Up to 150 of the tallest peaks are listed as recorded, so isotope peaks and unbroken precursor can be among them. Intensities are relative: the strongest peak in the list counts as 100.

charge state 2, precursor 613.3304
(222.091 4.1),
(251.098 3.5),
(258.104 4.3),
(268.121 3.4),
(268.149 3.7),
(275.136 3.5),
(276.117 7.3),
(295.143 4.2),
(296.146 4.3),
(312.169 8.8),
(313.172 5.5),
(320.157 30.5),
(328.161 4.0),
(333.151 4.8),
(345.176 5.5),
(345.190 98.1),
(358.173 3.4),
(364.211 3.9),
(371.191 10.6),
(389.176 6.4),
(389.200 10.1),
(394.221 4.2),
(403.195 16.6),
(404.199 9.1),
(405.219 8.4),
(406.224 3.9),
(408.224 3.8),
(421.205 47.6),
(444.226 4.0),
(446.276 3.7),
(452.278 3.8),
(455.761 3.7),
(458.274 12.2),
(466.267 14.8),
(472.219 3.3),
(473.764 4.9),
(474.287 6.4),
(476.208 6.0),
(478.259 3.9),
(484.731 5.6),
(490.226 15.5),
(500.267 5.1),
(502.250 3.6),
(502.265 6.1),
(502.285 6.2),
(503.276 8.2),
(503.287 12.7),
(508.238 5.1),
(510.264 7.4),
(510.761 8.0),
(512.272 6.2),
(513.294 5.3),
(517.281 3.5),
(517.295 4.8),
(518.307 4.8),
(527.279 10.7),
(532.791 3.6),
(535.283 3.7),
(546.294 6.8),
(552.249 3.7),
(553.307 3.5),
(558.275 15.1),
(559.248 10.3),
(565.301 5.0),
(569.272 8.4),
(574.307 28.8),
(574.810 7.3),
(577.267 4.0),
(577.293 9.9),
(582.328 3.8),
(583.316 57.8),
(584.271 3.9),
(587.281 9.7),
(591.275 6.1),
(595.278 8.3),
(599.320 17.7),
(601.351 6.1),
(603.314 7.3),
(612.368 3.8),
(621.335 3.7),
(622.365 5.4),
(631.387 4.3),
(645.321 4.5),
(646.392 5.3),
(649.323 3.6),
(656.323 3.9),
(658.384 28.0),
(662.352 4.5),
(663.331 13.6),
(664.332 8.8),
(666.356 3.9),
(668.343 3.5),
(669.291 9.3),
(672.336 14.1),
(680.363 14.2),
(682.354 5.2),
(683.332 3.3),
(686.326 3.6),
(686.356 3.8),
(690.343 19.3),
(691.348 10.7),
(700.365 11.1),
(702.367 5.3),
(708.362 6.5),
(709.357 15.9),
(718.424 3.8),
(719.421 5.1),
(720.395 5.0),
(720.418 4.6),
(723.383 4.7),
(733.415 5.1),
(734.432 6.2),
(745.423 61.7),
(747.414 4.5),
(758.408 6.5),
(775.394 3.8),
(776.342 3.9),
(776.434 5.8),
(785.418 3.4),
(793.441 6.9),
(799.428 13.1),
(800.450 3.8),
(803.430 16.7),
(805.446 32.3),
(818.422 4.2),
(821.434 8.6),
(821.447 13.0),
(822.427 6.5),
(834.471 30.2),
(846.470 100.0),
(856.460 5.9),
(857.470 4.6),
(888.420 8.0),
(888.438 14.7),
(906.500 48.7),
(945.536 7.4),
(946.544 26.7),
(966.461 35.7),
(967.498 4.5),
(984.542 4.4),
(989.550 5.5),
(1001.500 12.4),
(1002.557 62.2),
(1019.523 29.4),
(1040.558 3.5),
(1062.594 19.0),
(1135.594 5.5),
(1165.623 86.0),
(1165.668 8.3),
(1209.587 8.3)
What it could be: unassigned
Precursor neutral mass: 1224.646 Da

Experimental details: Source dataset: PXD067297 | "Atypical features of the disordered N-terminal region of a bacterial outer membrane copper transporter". The sample material stems from Caulobacter vibrioides NA1000. Recorded for this sample: strain: NA1000; medium: PYE. Proteins were proteolysed with trypsin. Instrument of acquisition: timsTOF Pro.